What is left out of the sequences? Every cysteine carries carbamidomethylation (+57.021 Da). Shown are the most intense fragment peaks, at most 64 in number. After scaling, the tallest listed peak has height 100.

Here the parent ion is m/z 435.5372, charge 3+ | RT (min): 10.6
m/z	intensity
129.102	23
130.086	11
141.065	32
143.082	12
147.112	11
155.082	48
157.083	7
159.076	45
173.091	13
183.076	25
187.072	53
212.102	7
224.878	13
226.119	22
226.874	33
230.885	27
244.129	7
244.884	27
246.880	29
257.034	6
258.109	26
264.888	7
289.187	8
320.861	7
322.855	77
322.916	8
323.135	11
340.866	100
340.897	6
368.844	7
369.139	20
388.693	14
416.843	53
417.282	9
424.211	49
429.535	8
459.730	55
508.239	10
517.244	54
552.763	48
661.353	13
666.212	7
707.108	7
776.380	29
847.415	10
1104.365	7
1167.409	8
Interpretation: EAADAADEDKAAK
Probability correct: 0.99
Molecular formula: C52H85N15O24 | Theoretical neutral mass: 1303.5892 Da | Precursor mass error: +0.4 ppm | Explained intensity: 41% | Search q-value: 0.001 | From protein: Luminal-binding protein 2 (bip2, Q8T869) | Residues: 547-559 | Organism: Dictyostelium discoideum | Measured neutral mass: 1303.590 Da | Order not fixed by the main ion series: E1-A2, E8-D9
Explained peaks:
129.102	23	y1-H2O
130.086	11	y1-NH3
141.065	32	?
143.082	12	?
147.112	11	y1
155.082	48	?
157.083	7	?
159.076	45	?
173.091	13	a2
183.076	25	b2-H2O
187.072	53	?
212.102	7	?
224.878	13	?
226.119	22	?
226.874	33	?
230.885	27	?
244.129	7	a3
244.884	27	?
246.880	29	?
257.034	6	?
258.109	26	int AAD
264.888	7	?
289.187	8	y3
320.861	7	?
322.855	77	?
322.916	8	?
323.135	11	?
340.866	100	?
340.897	6	?
368.844	7	y11(3+)
369.139	20	b4-H2O
388.693	14	y7(2+)
416.843	53	?
417.282	9	y4
424.211	49	y8(2+)
429.535	8	precursor-H2O(3+)
459.730	55	y9(2+)
508.239	10	y10-H2O(2+)
517.244	54	y10(2+)
552.763	48	y11(2+)
661.353	13	y6
666.212	7	?
707.108	7	?
776.380	29	y7
847.415	10	y8
1104.365	7	?
1167.409	8	?

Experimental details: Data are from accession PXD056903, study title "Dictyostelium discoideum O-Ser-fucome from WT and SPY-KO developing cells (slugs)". The sample was obtained from Dictyostelium discoideum. Digestion enzyme: trypsin. The instrument in this experiment was Q Exactive Plus; ions were fragmented by HCD.